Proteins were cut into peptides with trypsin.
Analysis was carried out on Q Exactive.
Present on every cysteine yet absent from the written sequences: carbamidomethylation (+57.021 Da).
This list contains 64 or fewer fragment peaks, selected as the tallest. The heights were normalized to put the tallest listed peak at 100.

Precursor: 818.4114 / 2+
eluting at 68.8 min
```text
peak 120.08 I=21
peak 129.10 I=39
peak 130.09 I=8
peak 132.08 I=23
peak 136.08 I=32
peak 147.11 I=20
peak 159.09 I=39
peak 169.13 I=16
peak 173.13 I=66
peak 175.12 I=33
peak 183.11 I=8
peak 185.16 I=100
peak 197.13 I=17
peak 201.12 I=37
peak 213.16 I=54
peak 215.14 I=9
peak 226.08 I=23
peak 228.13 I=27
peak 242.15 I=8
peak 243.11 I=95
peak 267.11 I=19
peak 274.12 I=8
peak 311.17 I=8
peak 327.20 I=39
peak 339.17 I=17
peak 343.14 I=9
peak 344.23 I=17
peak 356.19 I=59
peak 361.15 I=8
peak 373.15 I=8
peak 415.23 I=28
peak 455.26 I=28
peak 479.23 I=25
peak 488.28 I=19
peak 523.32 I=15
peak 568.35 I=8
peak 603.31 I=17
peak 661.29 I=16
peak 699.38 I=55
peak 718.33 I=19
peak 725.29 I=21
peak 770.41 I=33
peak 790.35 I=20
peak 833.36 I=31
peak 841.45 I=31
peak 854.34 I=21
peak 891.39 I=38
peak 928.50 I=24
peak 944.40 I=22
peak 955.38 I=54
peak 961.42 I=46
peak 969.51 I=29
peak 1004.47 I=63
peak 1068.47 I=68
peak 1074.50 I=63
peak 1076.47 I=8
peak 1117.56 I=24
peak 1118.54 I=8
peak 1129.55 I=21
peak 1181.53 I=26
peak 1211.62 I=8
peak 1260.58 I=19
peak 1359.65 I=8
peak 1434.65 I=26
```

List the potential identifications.
VINQILTEMDGM[+15.9949]GAK
Conf.: fairly confident, 85%

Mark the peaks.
[(147.11, "y1"), (479.23, "y5"), (725.29, "y7"), (854.34, "y8"), (955.38, "y9"), (1068.47, "y10"), (213.16, "b2"), (327.20, "b3"), (455.26, "b4"), (568.35, "b5"), (129.10, "y1-H2O"), (130.09, "y1-NH3"), (201.12, "y2-NH3"), (415.23, "y5-CH4SO"), (661.29, "y7-CH4SO"), (891.39, "y9-CH4SO"), (1004.47, "y10-CH4SO"), (1117.56, "y11-CH4SO"), (1359.65, "y13-CH4SO"), (185.16, "a2"), (356.19, "int(INQ)")]
Looks chimeric with: TVSSWLQDDDELAR, charge 2, m/z 817.88; its peaks: y1 175.12, y4 488.28, y5 603.31, y6 718.33, y7 833.36, y8 961.42, y9 1074.50, y10 1260.58, y12 1434.65